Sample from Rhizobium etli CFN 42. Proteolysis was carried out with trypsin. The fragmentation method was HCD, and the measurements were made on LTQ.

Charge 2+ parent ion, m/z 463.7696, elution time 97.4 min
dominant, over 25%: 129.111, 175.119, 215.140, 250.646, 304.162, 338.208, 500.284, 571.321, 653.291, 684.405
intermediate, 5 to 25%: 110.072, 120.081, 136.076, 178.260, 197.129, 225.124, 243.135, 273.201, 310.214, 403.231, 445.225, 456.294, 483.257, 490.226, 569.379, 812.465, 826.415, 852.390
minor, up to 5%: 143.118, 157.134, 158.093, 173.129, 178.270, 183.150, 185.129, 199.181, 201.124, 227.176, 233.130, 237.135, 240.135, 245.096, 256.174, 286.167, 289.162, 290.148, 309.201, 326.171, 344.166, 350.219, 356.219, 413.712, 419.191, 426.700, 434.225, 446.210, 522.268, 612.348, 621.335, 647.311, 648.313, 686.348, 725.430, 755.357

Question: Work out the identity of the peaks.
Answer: 175.119 [y(1)] | 290.148 [y(2)] | 403.231 [y(3)] | 500.284 [y(4)] | 250.646 [y(4)^2] | 571.321 [y(5)] | 286.167 [y(5)^2] | 684.405 [y(6)] | 243.135 [b(2)] | 356.219 [b(3)] | 158.093 [y(1)-NH3] | 483.257 [y(4)-NH3] | 225.124 [b(2)-H2O] | 338.208 [b(3)-H2O] | 215.140 [a(2)] | 157.134 [int(LA-CO)] | 185.129 [int(LA)] | 199.181 [int(LL-CO)] | 227.176 [int(LL)] | 326.171 [int(PLD)]

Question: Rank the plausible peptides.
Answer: ELLAPLDR, probability 0.99

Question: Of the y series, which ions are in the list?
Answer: y1, y2, y3, y4, y5 and y6.

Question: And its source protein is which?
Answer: UPF0283 membrane protein RHE_CH02332 (RHE_CH02332, Q2K7S4), residues 206 to 213.